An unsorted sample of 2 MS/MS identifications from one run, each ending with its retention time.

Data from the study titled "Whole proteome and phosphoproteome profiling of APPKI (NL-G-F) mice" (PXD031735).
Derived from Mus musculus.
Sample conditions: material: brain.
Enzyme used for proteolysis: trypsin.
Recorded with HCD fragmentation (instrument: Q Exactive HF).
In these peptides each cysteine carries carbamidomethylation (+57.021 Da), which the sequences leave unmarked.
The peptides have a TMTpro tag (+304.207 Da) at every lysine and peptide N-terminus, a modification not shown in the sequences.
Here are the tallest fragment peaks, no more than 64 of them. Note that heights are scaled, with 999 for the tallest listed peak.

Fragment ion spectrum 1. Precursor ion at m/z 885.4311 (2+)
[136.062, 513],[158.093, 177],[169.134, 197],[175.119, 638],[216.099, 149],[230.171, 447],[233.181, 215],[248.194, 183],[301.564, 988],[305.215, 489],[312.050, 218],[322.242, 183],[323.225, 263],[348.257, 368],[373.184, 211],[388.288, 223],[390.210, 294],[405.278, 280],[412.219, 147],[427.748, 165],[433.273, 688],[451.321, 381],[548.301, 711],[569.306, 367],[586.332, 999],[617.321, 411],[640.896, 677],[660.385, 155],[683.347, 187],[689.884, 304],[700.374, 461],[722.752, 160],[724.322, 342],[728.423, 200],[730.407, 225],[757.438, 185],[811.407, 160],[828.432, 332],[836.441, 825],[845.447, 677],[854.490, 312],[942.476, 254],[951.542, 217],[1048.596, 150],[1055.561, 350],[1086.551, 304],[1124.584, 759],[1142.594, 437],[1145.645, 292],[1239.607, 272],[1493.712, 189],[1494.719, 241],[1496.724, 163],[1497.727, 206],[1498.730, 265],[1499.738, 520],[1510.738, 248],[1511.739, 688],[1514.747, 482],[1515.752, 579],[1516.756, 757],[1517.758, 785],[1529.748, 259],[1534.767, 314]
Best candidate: QDS(ph)LNQNPVSQR
Confidence in the match: 99%
Assignments:
158.09 → y1-NH3
175.12 → y1
305.22 → tag ion
373.18 → y3-NH3
390.21 → y3
405.28 → a1
412.22 → internal PVSQ
433.27 → b1
548.30 → b2
569.31 → y5-NH3
586.33 → y5
617.32 → b3-H3PO4
683.35 → y6-NH3
700.37 → y6
730.41 → b4-H3PO4
811.41 → y7-NH3
828.43 → y7
836.44 → p-H3PO4++
942.48 → y8
1055.56 → y9
1086.55 → b7-H3PO4
1124.58 → y10-H3PO4
1239.61 → y11-H3PO4
Eluted at 26.5 min

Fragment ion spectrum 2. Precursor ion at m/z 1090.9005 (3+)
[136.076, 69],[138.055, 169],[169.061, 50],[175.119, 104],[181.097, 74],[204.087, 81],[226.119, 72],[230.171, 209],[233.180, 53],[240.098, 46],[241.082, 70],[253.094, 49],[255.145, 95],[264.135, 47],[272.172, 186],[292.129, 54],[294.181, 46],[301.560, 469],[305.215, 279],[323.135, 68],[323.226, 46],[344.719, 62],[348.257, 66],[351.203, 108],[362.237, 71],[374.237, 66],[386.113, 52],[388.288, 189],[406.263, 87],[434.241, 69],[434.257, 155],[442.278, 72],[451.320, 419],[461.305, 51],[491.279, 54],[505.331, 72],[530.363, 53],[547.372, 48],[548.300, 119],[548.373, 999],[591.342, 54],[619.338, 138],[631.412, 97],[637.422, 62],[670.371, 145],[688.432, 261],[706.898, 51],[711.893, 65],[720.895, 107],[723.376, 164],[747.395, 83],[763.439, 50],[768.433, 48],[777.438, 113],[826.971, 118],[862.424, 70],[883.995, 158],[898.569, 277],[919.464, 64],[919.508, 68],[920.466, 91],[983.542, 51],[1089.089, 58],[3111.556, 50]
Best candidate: EEQKSETLVNAQQT(ph)PLGT(ph)PK
Confidence in the match: 99%
Assignments:
305.22 → tag ion
344.72 → y4-H3PO4++
406.26 → a1
434.26 → b1
451.32 → y1
530.36 → y2-H2O
548.37 → y2
631.41 → y3-H3PO4
670.37 → b6++
688.43 → y4-H3PO4
711.89 → b7-H2O++
720.90 → b7++
768.43 → b8-H2O++
777.44 → b8++
826.97 → b9++
884.00 → b10++
898.57 → y6-H3PO4
919.51 → b11++
983.54 → b12++
1089.09 → b14-H3PO4++
Eluted at 73.2 min